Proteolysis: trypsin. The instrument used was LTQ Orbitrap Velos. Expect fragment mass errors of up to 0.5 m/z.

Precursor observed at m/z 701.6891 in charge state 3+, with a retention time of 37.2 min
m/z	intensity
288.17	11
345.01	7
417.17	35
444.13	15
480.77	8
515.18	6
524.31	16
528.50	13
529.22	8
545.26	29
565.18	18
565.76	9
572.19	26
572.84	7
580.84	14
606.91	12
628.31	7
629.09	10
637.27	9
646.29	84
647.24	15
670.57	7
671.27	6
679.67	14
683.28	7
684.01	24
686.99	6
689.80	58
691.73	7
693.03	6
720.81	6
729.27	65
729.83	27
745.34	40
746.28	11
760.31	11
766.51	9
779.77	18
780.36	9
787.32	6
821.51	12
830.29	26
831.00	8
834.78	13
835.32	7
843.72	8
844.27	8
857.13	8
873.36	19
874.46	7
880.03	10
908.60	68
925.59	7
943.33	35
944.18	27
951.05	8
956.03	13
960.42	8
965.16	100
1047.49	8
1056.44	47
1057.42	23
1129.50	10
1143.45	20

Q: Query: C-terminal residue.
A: It is lysine (K).

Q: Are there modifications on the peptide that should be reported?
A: Yes. The peptide carries the following: acetylation on the N-terminus.

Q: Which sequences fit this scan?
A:
1. [+42.0106]-MNRHHLQDHFLEIDKK	98%

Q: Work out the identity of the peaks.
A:
965.16 → y15++
908.60 → y14++
1056.44 → b8-H2O
745.34 → y6
830.29 → y13++
1057.42 → b8-H2O isotope
444.13 → b3
679.67 → b10++
821.51 → y13-H2O++
288.17 → b2
746.28 → y6 isotope
637.27 → y10++
572.84 → y9++
515.18 → y8++

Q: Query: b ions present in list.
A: b2, b3 and b10.

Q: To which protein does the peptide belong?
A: Hydroxycarboxylic acid receptor 2 (HCAR2, Q8TDS4), residues 1 to 16 (other genes whose proteins hold it: 1).

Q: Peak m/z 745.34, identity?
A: Ion y6 is the peak at m/z 745.34: the last 6 residues (LEIDKK), charge 1+.